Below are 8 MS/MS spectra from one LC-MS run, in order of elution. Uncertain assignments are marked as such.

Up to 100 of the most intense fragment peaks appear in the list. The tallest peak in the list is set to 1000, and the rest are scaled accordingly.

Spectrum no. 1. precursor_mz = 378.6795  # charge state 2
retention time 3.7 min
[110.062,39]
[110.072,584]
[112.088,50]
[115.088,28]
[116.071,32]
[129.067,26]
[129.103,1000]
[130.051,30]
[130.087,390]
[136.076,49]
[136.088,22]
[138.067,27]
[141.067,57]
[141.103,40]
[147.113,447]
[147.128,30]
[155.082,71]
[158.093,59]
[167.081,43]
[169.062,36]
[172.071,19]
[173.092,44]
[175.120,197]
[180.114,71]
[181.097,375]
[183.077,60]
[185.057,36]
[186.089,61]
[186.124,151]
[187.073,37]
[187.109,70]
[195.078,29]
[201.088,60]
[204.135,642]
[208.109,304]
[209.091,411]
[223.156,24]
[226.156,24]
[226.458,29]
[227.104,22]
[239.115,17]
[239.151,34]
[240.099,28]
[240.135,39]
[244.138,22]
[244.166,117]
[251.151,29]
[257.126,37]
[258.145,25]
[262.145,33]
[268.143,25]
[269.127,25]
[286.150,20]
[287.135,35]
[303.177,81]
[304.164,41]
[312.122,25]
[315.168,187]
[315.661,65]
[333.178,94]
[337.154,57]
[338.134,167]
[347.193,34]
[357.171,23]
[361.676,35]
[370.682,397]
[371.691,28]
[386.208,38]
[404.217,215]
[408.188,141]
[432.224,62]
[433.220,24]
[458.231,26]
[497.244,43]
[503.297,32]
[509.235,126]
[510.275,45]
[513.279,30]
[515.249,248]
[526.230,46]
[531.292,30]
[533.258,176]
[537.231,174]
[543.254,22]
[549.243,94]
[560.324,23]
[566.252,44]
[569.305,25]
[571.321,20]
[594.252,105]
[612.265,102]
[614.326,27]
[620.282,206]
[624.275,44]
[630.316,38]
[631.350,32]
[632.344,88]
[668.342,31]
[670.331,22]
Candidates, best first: none found

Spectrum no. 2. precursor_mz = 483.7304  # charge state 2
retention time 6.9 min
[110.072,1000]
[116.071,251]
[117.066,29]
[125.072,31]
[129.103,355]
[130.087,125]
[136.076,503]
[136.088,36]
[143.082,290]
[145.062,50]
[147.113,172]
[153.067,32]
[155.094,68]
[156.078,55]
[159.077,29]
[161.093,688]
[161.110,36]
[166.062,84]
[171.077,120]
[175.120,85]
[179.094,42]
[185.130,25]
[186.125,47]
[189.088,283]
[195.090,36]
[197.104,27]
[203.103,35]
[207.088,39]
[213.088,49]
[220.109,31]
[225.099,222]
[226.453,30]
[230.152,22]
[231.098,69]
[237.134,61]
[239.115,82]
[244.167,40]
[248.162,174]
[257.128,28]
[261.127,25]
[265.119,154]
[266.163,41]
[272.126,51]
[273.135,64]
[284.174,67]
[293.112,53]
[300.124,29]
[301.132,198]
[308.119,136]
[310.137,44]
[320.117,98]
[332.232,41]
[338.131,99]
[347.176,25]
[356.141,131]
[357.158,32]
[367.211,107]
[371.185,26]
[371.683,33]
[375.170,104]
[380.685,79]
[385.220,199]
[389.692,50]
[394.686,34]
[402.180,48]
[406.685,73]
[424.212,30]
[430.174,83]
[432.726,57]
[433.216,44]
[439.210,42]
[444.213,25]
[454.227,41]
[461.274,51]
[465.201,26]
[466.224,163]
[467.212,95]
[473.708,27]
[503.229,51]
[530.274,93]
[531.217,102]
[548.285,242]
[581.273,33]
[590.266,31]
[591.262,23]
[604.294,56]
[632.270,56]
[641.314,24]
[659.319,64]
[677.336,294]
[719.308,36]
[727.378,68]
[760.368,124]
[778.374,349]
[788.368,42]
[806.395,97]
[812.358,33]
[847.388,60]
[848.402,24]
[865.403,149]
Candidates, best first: {"TSTEYHTK": 0.99}
Mass error: +0.8 ppm; Matched intensity: 61%; Order not fixed by the main ion series: none
Ions assigned: 147.113 is y1 | 248.162 is y2 | 385.220 is y3 | 548.285 is y4 | 677.336 is y5 | 778.374 is y6 | 389.692 is y6^2+ | 865.403 is y7 | 189.088 is b2 | 719.308 is b6 | 129.103 is y1-18 | 130.087 is y1-17 | 230.152 is y2-18 | 367.211 is y3-18 | 530.274 is y4-18 | 659.319 is y5-18 | 760.368 is y6-18 | 380.685 is y6-18^2+ | 847.388 is y7-18 | 171.077 is b2-18 | 272.126 is b3-18 | 161.093 is a2 | 203.103 is internal TE-28 | 213.088 is internal TE-18 | 231.098 is internal TE | 239.115 is internal HT | 265.119 is internal EY-28 | 273.135 is internal YH-28 | 293.112 is internal EY | 301.132 is internal YH | 402.180 is internal YHT | 430.174 is internal EYH | 110.072 is H immonium | 136.076 is Y immonium

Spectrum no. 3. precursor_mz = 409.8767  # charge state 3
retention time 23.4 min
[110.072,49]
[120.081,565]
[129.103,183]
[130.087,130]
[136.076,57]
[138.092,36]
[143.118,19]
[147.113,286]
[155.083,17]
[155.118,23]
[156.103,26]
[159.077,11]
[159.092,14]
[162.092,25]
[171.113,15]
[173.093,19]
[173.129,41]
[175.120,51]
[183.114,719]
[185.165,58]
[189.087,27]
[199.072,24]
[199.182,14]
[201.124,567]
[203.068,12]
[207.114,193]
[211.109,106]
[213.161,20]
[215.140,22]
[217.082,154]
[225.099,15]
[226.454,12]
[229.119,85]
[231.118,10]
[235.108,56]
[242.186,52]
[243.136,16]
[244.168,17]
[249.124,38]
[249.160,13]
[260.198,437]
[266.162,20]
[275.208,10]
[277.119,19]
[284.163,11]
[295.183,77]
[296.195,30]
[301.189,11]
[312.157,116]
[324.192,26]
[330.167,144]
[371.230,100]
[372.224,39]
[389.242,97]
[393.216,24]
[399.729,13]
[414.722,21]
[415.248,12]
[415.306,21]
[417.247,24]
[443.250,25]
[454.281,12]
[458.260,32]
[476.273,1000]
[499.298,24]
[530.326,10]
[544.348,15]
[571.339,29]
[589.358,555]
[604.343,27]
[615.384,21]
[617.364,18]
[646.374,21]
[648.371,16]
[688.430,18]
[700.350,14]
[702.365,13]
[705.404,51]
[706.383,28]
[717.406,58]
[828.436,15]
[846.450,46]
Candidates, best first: {"FSFEAFSHKK": 0.95}
Mass error: -0.1 ppm; Matched intensity: 23%; Order not fixed by the main ion series: F1-S2, S7-H8
Ions assigned: 147.113 is y1 | 275.208 is y2 | 499.298 is y4 | 646.374 is y5 | 717.406 is y6 | 846.450 is y7 | 235.108 is b2 | 129.103 is y1-18 | 130.087 is y1-17 | 828.436 is y7-18 | 414.722 is y7-18^2+ | 207.114 is a2 | 110.072 is H immonium | 120.081 is F immonium

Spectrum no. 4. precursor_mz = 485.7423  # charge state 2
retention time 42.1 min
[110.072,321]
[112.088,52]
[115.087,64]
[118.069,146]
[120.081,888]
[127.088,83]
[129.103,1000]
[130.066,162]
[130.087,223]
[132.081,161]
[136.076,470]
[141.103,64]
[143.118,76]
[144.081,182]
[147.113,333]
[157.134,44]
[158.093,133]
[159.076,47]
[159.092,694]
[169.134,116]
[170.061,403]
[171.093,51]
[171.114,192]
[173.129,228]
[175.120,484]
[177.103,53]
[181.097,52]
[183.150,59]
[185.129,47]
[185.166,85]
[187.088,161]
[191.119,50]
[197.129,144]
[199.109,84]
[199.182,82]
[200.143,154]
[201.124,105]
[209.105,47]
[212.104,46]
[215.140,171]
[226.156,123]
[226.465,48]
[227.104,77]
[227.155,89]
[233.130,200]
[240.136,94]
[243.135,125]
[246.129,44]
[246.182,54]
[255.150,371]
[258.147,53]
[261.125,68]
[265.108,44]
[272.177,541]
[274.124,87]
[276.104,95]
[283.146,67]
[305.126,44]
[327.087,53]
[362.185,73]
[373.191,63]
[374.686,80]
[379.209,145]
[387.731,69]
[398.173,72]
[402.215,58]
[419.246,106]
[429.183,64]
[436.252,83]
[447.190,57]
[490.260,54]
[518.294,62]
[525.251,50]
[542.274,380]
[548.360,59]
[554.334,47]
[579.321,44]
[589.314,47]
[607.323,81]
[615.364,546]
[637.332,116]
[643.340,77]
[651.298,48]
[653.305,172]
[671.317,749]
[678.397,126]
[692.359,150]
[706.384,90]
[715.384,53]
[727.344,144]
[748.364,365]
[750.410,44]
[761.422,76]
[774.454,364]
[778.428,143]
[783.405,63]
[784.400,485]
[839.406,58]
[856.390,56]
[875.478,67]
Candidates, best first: {"WIEYGFR": 0.95}
Mass error: -0.8 ppm; Matched intensity: 33%; Order not fixed by the main ion series: G5-F6
Ions assigned: 175.120 is y1 | 379.209 is y3 | 542.274 is y4 | 671.317 is y5 | 784.400 is y6 | 158.093 is y1-17 | 362.185 is y3-17 | 525.251 is y4-17 | 653.305 is y5-18 | 272.177 is a2 | 112.088 is R-17 immonium | 120.081 is F immonium | 136.076 is Y immonium | 159.092 is W immonium

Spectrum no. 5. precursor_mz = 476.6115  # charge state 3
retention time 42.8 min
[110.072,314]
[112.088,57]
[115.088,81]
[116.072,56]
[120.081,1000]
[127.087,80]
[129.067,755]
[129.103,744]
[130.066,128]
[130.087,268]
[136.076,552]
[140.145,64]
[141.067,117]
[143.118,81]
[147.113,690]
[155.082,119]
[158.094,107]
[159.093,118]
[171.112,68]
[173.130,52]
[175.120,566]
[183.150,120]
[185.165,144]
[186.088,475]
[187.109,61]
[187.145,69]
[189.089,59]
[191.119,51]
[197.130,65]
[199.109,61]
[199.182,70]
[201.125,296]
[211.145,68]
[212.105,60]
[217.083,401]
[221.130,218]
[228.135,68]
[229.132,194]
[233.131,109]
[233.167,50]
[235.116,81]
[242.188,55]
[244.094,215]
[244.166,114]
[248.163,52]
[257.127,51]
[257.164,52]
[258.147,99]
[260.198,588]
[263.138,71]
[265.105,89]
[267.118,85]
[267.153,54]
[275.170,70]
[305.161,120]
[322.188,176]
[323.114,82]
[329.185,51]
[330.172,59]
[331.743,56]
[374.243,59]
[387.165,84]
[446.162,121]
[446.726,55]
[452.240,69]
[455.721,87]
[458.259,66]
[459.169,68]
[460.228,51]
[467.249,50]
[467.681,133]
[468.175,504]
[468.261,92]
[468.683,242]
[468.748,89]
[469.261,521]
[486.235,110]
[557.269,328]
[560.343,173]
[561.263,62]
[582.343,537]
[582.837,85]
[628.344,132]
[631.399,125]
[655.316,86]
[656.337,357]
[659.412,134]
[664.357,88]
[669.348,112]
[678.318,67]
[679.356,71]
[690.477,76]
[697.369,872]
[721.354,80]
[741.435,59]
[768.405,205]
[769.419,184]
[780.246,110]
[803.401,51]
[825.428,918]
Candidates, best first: {"RDDVAVIVSVVQK": 0.98}
Mass error: -1.2 ppm; Matched intensity: 22%; Order not fixed by the main ion series: R1-D3, S9-V10
Ions assigned: 147.113 is y1 | 275.170 is y2 | 374.243 is y3 | 560.343 is y5 | 659.412 is y6 | 387.165 is b3 | 486.235 is b4 | 557.269 is b5 | 656.337 is b6 | 769.419 is b7 | 129.103 is y1-18 | 130.087 is y1-17 | 257.164 is y2-18 | 258.147 is y2-17 | 469.261 is b9-18^2+ | 628.344 is a6 | 112.088 is R-17 immonium

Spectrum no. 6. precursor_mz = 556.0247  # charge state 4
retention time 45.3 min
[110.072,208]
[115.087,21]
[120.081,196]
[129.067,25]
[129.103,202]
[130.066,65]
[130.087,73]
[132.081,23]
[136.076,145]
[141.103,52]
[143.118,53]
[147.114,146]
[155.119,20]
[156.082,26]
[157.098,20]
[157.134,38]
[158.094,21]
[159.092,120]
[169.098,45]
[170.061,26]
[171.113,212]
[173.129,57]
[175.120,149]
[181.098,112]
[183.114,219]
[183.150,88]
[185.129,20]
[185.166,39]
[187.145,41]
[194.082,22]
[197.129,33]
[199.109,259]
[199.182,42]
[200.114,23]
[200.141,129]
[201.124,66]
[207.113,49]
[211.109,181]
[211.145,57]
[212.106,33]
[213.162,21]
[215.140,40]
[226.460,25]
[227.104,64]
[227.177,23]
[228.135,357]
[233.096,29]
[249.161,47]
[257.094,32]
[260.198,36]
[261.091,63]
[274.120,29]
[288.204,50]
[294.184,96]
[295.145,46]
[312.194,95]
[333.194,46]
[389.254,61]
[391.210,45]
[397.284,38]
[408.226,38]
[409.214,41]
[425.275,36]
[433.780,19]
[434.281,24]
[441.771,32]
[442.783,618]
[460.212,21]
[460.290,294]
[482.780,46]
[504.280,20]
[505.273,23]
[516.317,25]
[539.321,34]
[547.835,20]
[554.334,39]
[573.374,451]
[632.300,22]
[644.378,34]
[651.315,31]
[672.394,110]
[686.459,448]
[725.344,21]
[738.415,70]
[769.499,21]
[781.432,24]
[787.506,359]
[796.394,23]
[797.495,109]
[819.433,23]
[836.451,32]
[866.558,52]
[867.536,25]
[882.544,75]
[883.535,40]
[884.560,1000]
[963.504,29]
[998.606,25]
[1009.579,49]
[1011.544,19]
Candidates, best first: not identified
Seems to contain ions of: LNPTLIATIR [z=2] - 175.120 is y1 | 228.135 is b2 | 288.204 is y2 | 460.290 is y4 | 539.321 is b5 | 573.374 is y5 | 686.459 is y6 | 787.506 is y7 | 884.560 is y8

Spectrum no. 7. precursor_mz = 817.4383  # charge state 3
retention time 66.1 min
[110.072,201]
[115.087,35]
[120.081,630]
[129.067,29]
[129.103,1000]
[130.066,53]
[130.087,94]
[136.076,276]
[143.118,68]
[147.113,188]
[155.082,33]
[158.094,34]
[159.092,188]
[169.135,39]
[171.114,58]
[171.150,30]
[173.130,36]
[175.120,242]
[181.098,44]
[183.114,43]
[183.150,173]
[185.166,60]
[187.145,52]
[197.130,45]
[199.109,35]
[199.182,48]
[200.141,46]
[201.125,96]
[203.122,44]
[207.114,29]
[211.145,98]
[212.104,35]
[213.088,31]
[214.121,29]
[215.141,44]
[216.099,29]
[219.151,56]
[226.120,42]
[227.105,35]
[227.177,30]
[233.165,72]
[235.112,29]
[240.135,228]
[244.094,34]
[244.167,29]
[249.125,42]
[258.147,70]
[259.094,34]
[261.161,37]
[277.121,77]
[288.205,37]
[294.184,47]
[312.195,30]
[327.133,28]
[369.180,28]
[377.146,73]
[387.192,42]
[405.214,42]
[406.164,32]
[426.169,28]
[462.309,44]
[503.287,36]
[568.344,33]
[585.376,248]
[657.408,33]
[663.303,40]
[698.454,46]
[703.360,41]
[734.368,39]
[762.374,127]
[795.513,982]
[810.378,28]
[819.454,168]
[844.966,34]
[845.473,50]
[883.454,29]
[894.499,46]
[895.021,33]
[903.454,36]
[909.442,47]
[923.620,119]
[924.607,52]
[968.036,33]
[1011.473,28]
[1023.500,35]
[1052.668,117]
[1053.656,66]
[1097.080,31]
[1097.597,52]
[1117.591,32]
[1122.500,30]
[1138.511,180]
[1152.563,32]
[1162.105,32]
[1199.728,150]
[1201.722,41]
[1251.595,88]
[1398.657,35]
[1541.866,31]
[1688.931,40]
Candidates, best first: none found

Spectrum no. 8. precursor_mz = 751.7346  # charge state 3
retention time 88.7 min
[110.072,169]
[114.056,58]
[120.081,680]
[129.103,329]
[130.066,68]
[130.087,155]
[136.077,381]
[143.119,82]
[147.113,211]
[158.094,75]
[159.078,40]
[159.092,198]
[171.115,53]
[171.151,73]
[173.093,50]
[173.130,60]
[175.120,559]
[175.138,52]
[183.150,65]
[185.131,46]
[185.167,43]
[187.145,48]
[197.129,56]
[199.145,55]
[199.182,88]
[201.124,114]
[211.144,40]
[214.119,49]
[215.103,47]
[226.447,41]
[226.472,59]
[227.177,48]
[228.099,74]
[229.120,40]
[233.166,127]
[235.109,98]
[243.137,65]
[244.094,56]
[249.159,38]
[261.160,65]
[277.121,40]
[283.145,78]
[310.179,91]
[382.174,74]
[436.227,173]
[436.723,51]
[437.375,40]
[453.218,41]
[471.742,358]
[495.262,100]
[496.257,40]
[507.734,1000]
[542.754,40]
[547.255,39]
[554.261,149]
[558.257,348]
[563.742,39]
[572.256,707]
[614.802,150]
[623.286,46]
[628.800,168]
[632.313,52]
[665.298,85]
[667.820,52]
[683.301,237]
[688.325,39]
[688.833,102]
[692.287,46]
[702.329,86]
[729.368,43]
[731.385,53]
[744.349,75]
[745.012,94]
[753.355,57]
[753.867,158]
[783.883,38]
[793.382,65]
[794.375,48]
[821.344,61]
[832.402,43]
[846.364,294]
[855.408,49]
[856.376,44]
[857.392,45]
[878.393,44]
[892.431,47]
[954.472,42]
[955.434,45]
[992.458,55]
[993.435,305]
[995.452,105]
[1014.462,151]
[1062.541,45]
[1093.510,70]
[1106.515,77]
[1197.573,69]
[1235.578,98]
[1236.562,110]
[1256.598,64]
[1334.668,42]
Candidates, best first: no peptide assigned

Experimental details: Enzyme: trypsin. Fragmentation was done with HCD.